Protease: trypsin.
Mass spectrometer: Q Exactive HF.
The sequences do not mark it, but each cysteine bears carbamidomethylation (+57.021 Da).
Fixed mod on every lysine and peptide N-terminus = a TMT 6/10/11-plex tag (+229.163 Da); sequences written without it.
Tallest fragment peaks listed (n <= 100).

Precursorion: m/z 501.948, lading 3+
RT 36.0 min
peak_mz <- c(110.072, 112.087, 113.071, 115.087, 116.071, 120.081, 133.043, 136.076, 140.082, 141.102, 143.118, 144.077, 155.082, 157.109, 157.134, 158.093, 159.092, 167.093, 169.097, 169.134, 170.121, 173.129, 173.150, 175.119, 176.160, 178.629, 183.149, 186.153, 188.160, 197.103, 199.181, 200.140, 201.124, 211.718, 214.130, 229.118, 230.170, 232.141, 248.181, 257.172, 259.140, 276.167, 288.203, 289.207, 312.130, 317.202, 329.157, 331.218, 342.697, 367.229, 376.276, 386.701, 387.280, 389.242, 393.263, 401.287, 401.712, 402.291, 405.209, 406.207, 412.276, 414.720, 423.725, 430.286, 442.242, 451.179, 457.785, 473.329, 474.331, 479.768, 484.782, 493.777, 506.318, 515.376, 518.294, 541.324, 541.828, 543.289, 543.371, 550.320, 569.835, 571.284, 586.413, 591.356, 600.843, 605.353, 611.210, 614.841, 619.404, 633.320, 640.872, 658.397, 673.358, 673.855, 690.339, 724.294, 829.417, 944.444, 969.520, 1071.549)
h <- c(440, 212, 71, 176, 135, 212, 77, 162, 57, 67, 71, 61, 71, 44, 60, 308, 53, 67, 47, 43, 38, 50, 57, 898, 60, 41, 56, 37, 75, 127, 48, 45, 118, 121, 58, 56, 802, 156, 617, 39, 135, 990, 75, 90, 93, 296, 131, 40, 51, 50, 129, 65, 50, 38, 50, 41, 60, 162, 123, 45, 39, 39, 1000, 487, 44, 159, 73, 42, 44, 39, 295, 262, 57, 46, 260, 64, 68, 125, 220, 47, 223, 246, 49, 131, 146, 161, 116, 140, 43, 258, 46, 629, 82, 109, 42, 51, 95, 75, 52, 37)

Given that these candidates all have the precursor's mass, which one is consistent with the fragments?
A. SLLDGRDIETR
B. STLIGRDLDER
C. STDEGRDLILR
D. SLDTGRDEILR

(A)
The counts of b and y ions that match are 13 for A, 3 for B, 4 for C and 5 for D.

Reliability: confident
Peak annotations: 175.119 is y1 +R, 276.167 is y2 +T, 405.209 is y3 +E, 518.294 is y4 +I, 633.320 is y5 +D, 423.725 is y7^2 +GR, 317.202 is b1 +S, 430.286 is b2 +L, 543.371 is b3 +L, 658.397 is b4 +D, 493.777 is b7^2 +GRD, 550.320 is b8^2 +I, 614.841 is b9^2 +E, 157.109 is y1-H2O, 158.093 is y1-NH3, 259.140 is y2-NH3, 386.701 is y6-NH3^2, 829.417 is y7-NH3, 414.720 is y7-H2O^2, 944.444 is y8-NH3, 412.276 is b2-H2O, 969.520 is b7-NH3, 289.207 is a1, 402.291 is a2, 515.376 is a3, 201.124 is LD-CO internal, 214.130 is GR internal, 229.118 is LD internal, 329.157 is DGR internal, 442.242 is LDGR internal, 112.087 is Imm-R-NH3, 230.170 is whole tag